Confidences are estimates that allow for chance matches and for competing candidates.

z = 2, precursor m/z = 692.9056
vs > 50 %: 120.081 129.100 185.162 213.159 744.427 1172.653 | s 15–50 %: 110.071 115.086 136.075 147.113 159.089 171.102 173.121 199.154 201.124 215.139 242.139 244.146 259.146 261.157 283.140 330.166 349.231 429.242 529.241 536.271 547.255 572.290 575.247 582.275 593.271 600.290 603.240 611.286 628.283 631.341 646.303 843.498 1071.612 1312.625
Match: VLTDLVLEQINK, near certain
Chemical formula: C62H109N15O20
Calculated monoisotopic mass: 1383.7973 Da
Error: -0.5 ppm
Cleavages seen: 8 of 11
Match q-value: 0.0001
Precursor neutral mass: 1383.797 Da
Order taken from the database: V1-L2, E8-I10
Peak assignments: {"y1+": 147.113, "y2+": 261.157, "y5+": 631.341, "y6+": 744.427, "y7+": 843.498, "y9+": 1071.612, "y10+": 1172.653, "b2+": 213.159, "b4+": 429.242, "a2+": 185.162, "LTD internal": 330.166}

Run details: Proteolytic enzyme: trypsin.